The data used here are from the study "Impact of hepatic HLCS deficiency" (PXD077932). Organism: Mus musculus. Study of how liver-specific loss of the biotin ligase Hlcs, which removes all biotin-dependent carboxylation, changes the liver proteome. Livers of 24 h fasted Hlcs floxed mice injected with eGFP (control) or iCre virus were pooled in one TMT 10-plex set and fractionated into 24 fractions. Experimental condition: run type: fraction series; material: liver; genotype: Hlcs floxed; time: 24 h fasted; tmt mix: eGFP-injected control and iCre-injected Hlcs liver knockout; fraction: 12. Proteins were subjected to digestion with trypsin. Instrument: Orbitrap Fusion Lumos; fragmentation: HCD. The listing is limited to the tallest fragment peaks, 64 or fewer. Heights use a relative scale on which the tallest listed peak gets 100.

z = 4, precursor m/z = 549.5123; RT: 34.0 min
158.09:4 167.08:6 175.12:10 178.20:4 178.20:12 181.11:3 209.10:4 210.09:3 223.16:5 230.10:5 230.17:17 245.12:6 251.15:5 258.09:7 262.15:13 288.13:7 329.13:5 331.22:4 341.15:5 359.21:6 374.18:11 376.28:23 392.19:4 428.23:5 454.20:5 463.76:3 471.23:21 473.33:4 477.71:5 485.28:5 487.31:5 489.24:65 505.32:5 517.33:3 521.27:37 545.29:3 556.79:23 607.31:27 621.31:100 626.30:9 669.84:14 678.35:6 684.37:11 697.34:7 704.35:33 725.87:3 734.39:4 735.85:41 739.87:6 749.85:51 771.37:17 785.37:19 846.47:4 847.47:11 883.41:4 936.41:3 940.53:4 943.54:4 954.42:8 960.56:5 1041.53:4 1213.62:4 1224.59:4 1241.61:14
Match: (tmt)-EWRPQDAEPC(cam)AHP(ox)NSR (tentative)
Neutral mass: 2194.020 Da
Fragment assignments: y1-NH3 = 158.09; y1 = 175.12; AH-CO internal = 181.11; AH internal = 209.10; PC(cam)-CO internal = 230.10; whole tag = 230.17; y4 2+ = 245.12; PC(cam) internal = 258.09; y2 = 262.15; PC(cam)A internal = 329.13; a1 = 331.22; PQD internal = 341.15; b1 = 359.21; b5 2+ = 463.76; y4-H2O = 471.23; y8 2+ = 477.71; y4 = 489.24; b6 2+ = 521.27; b2 = 545.29; b7 2+ = 556.79; b8 2+ = 621.31; y5 = 626.30; b9 2+ = 669.84; b3-NH3 = 684.37; y6 = 697.34; b10 2+ = 749.85; b11 2+ = 785.37; y8-H2O = 936.41; y8 = 954.42; b6 = 1041.53; a8 = 1213.62; b8-NH3 = 1224.59; b8 = 1241.61